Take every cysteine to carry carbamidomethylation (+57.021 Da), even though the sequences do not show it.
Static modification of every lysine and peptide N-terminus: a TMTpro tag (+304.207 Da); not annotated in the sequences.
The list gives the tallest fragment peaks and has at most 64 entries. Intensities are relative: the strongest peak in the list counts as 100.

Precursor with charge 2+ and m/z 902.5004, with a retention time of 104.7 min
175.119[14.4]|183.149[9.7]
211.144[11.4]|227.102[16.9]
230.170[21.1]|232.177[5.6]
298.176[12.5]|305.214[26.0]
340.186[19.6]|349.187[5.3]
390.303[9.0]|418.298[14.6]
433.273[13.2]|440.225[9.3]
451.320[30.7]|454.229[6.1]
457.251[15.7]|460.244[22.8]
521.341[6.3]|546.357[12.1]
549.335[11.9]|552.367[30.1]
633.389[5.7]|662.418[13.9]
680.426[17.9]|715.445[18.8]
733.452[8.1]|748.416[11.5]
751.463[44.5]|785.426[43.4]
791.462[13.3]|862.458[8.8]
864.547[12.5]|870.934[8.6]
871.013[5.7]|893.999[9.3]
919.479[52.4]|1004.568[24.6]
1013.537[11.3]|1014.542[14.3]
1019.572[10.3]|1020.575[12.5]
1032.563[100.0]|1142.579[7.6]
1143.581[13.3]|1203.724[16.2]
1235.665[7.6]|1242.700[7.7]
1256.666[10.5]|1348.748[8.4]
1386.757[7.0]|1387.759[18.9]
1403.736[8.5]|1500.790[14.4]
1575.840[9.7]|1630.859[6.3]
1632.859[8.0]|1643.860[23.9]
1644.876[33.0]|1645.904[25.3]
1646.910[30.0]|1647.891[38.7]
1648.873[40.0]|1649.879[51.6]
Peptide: PFLELDTNLPANR
Confidence: 90%
Other candidates: none
Calculated mass: 1802.9851 Da
Mass error: +0.6 ppm
Explained intensity: 18%
Backbone bonds with an ion: 6 of 12
Order taken from the database: P1-F2, L5-D6, T7-L9, P10-N12
Labelled peaks:
175.119[14.4] y1|183.149[9.7] ?
211.144[11.4] ?|227.102[16.9] ?
230.170[21.1] ?|232.177[5.6] ?
298.176[12.5] ?|305.214[26.0] cleaved tag
340.186[19.6] ?|349.187[5.3] ?
390.303[9.0] ?|418.298[14.6] ?
433.273[13.2] ?|440.225[9.3] y4-17
451.320[30.7] ?|454.229[6.1] ?
457.251[15.7] y4|460.244[22.8] ?
521.341[6.3] a2|546.357[12.1] ?
549.335[11.9] b2|552.367[30.1] ?
633.389[5.7] ?|662.418[13.9] b3
680.426[17.9] ?|715.445[18.8] ?
733.452[8.1] ?|748.416[11.5] ?
751.463[44.5] ?|785.426[43.4] y7
791.462[13.3] b4|862.458[8.8] ?
864.547[12.5] ?|870.934[8.6] ?
871.013[5.7] ?|893.999[9.3] ?
919.479[52.4] ?|1004.568[24.6] ?
1013.537[11.3] y9|1014.542[14.3] y9 iso1
1019.572[10.3] b6|1020.575[12.5] b6 iso1
1032.563[100.0] ?|1142.579[7.6] y10
1143.581[13.3] ?|1203.724[16.2] ?
1235.665[7.6] ?|1242.700[7.7] ?
1256.666[10.5] ?|1348.748[8.4] ?
1386.757[7.0] ?|1387.759[18.9] ?
1403.736[8.5] ?|1500.790[14.4] ?
1575.840[9.7] ?|1630.859[6.3] ?
1632.859[8.0] ?|1643.860[23.9] ?
1644.876[33.0] ?|1645.904[25.3] ?
1646.910[30.0] ?|1647.891[38.7] ?
1648.873[40.0] ?|1649.879[51.6] ?

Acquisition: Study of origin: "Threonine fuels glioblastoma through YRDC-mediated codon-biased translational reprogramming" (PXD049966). The sample was prepared from Homo sapiens. Conditions of this sample: strain: GSC456; material: glioblastoma stem cells; health: glioblastoma; fraction: 04. The digesting enzyme was trypsin. Setup: Orbitrap Fusion Lumos, HCD.